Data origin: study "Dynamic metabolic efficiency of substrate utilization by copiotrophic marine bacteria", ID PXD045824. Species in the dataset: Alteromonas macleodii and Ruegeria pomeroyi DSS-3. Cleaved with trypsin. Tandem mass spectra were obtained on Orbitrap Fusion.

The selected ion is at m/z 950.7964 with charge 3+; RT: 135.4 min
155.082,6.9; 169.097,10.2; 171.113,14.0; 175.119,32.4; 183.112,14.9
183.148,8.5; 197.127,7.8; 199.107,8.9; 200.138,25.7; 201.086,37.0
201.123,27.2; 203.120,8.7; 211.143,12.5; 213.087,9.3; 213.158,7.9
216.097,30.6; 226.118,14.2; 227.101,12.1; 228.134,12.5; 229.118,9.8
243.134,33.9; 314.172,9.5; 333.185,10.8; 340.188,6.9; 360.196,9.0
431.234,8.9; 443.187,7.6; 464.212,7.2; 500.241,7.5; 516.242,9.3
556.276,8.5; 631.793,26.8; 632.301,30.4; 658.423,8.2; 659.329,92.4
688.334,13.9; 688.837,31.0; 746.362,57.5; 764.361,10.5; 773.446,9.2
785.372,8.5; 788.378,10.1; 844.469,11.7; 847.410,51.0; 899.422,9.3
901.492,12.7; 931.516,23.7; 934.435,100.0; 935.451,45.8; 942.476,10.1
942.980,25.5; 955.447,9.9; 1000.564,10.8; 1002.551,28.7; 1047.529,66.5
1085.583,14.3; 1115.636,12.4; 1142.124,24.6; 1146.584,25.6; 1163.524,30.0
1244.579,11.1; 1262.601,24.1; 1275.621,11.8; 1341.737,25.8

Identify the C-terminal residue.
R, that is, arginine.

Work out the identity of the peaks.
175.12,y1
360.20,y3
431.23,y4
659.33,y6
746.36,y7
847.41,y8
934.44,y9
1047.53,y10
1146.58,y11
1275.62,y12
228.13,b2
1163.52,b11
1262.60,b12
1244.58,b12-H2O
200.14,a2
171.11,int. IG
183.11,int. SI-H2O
201.09,int. AE
201.12,int. SI
213.16,int. VI
229.12,int. EV
243.13,int. IE
314.17,int. IEA

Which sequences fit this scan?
{"QVYSIGDAEAEVIEAEVLSTSPMAGQR": "99%"}

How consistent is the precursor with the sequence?
The mass error is -2.8 ppm, as the calculated m/z is 950.7990.